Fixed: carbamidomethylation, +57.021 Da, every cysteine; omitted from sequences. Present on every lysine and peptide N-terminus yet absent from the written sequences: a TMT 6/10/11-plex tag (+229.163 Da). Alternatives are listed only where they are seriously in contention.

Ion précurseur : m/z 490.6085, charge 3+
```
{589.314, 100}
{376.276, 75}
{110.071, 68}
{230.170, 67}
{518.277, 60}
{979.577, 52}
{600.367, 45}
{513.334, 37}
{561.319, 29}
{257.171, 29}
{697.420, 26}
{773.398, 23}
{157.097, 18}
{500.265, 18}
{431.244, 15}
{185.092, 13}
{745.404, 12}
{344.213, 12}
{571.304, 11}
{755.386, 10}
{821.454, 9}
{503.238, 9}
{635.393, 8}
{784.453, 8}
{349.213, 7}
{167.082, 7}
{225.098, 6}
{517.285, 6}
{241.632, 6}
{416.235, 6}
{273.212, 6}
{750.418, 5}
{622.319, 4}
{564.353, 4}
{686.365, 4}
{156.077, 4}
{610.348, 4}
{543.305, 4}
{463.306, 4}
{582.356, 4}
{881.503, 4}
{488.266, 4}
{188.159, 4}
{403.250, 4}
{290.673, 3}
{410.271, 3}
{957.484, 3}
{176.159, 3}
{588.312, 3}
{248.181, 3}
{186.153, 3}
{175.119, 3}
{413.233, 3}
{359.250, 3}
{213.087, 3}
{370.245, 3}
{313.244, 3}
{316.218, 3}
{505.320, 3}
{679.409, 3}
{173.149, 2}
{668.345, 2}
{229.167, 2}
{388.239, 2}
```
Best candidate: NSSAPSPSHK - 99%
Calculated mass: 1468.8040 Da
Mass error: -0.2 ppm
Explained intensity: 80%
Species: Homo sapiens
Peak assignments:
  589.314 b4
  376.276 y1
  110.071 imm(H)
  230.170 intact tag
  518.277 b3
  600.367 y3
  513.334 y2
  561.319 a4
  257.171 y2^2
  697.420 y4
  773.398 b6
  157.097 internal PS-CO
  500.265 b3-H2O
  431.244 b2
  185.092 internal PS
  745.404 a6
  344.213 b1
  571.304 b4-H2O
  755.386 b6-H2O
  784.453 y5
  349.213 y4^2
  167.082 internal PS-H2O
  225.098 internal SH
  686.365 b5
  582.356 y3-H2O
  881.503 y6
  403.250 a2
  957.484 b8
  413.233 b2-H2O
  359.250 y1-NH3
  316.218 a1
  679.409 y4-H2O

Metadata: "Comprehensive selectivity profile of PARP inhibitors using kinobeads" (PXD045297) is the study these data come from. The sample comes from Homo sapiens. The sample: material: lysate mix of HEK293, K-562, HepG2 cells and placenta; method: kinobeads pull-down, TMT labelled. The peptides result from digestion with trypsin.